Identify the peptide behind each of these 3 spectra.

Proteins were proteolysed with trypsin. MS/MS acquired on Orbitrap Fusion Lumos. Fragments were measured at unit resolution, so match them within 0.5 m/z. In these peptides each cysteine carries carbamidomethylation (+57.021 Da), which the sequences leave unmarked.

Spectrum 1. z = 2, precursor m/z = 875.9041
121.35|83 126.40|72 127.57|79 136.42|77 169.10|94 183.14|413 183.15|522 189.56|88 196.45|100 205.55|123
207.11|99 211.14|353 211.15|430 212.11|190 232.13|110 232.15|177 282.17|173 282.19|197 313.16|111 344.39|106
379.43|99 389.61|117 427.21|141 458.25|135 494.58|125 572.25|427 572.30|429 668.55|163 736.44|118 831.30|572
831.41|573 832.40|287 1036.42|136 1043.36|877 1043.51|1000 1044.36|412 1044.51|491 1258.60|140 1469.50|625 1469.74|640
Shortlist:
1. PIAPNTNPDGSDNPEGR (prob. 0.99)
Annotated peaks: {"232.15": "y2", "458.25": "y4", "572.30": "y5", "831.41": "y8", "1043.51": "y10", "1258.60": "y12", "1469.74": "y14", "211.15": "b2", "282.19": "b3", "379.43": "b4", "183.15": "a2", "1036.42": "a11", "832.40": "y8 isotope", "1044.36": "y10 isotope"}

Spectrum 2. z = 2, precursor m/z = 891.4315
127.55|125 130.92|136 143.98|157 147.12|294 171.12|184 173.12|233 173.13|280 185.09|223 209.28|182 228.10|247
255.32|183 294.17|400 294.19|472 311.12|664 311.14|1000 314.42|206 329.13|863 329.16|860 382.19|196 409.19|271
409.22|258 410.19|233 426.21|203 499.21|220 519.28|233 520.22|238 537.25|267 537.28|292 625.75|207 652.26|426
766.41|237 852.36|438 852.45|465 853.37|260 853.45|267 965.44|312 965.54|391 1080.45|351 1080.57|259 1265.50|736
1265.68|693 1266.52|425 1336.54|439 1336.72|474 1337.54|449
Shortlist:
1. GSTTVAGQDISLN(deam)QDFK (prob. 0.98)
Annotated peaks: {"147.12": "y1", "294.19": "y2", "409.19": "y3", "537.28": "y4", "652.26": "y5", "852.45": "y7", "965.54": "y8", "1080.45": "y9", "1265.50": "y11", "1336.72": "y12", "519.28": "y4-H2O", "520.22": "y4-NH3", "228.10": "b3-H2O", "329.13": "b4-H2O", "499.21": "b6-H2O", "853.37": "y7 isotope", "1337.54": "y12 isotope"}

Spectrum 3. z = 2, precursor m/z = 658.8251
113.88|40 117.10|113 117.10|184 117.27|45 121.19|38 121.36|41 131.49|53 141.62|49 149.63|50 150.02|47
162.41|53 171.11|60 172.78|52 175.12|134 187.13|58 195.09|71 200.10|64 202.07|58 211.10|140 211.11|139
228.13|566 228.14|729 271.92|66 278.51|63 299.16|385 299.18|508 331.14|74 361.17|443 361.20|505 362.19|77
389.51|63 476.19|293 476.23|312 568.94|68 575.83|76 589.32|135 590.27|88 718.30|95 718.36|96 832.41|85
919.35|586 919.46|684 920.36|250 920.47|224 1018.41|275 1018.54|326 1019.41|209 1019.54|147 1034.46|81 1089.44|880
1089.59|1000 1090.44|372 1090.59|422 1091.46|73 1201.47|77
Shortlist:
1. VQAVSNELN(deam)GER (prob. 0.98)
Annotated peaks: {"175.12": "y1", "361.20": "y3", "476.23": "y4", "589.32": "y5", "718.36": "y6", "832.41": "y7", "919.46": "y8", "1018.54": "y9", "1089.59": "y10", "228.14": "b2", "299.18": "b3", "211.10": "b2-NH3", "200.10": "a2", "362.19": "y3 isotope", "920.36": "y8 isotope", "1019.41": "y9 isotope", "1090.44": "y10 isotope"}